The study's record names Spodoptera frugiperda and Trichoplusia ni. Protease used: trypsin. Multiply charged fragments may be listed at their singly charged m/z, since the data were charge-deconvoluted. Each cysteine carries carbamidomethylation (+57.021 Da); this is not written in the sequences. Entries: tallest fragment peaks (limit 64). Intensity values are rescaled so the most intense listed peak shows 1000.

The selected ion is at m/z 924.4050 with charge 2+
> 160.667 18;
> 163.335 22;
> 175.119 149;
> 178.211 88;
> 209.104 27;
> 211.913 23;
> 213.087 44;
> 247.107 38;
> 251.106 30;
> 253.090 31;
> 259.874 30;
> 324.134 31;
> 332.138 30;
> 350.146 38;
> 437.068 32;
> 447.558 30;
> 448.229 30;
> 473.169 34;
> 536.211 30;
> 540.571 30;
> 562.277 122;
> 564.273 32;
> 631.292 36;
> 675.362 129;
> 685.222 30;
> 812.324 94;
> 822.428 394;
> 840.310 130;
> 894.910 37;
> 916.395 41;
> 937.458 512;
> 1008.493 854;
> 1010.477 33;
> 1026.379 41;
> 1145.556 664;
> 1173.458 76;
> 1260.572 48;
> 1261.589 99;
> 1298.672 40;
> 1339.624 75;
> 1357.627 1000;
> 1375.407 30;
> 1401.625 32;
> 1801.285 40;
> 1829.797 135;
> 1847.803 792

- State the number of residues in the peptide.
  It has 15 residues.

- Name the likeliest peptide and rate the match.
  (-17.03)-QYTDPDHADFLNCIR
Match probability: 0.99

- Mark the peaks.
  y1 = 175.12; y3 = 448.23; y4 = 562.28; y5 = 675.36; y6 = 822.43; y7 = 937.46; y8 = 1008.49; y9 = 1145.56; y10 = 1260.57; y11 = 1357.63; b7 = 840.31; b9 = 1026.38; b10 = 1173.46; y9-H2O²⁺ = 564.27; y11-H2O = 1339.62; b4-H2O = 473.17; a2 = 247.11; a7 = 812.32; prec = 1847.80; internal HA = 209.10; internal DP = 213.09; internal PDH = 350.15; internal PDHAD = 536.21

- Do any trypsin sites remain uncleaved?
  It has none.